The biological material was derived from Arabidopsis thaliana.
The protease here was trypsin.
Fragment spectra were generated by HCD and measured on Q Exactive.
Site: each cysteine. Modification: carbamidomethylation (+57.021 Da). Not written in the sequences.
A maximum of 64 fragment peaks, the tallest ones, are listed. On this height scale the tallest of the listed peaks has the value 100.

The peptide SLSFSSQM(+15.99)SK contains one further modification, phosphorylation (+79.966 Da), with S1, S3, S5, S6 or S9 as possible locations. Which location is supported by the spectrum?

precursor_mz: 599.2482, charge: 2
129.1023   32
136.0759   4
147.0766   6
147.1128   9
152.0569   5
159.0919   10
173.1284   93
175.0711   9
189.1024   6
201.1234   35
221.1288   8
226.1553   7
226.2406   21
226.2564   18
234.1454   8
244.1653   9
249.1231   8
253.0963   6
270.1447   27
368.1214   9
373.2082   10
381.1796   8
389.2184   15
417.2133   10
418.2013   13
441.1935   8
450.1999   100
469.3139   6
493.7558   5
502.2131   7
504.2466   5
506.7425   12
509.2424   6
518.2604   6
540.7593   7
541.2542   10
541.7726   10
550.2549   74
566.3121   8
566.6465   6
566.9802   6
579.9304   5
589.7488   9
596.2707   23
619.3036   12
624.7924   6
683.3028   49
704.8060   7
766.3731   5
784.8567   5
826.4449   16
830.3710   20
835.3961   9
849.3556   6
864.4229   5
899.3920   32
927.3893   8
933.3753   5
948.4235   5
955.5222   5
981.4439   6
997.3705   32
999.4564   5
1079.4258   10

S3 is the site: SLS(+79.97)FSSQM(+15.99)SK. There is a fit between b2 at 201.1234 and y8 at 997.3705 and S3, and none between b2 at 201.1234 and y8 at 997.3705 and S1. On the basis of b3 at 368.1214, y6 at 683.3028 and y7 at 830.3710, the site that fits is S3, not S5. The assignment to S3 agrees with y5 at 596.2707, y6 at 683.3028 and y7 at 830.3710, while the assignment to S6 does not.

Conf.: 99%
Labelled peaks:
m/z 129.1023: y1-H2O
m/z 147.0766: internal-SS-CO
m/z 147.1128: y1
m/z 173.1284: a2
m/z 175.0711: internal-SS
m/z 201.1234: b2
m/z 234.1454: y2
m/z 270.1447: b3-H3PO4
m/z 368.1214: b3
m/z 381.1796: y3
m/z 417.2133: b4-H3PO4
m/z 450.1999: y8-H3PO4 2+
m/z 504.2466: b5-H3PO4
m/z 506.7425: y9-H3PO4 2+
m/z 509.2424: y4
m/z 550.2549: prec-H3PO4 2+
m/z 596.2707: y5
m/z 619.3036: y6-CH4SO
m/z 683.3028: y6
m/z 766.3731: y7-CH4SO
m/z 830.3710: y7
m/z 899.3920: y8-H3PO4
m/z 933.3753: y8-CH4SO
m/z 997.3705: y8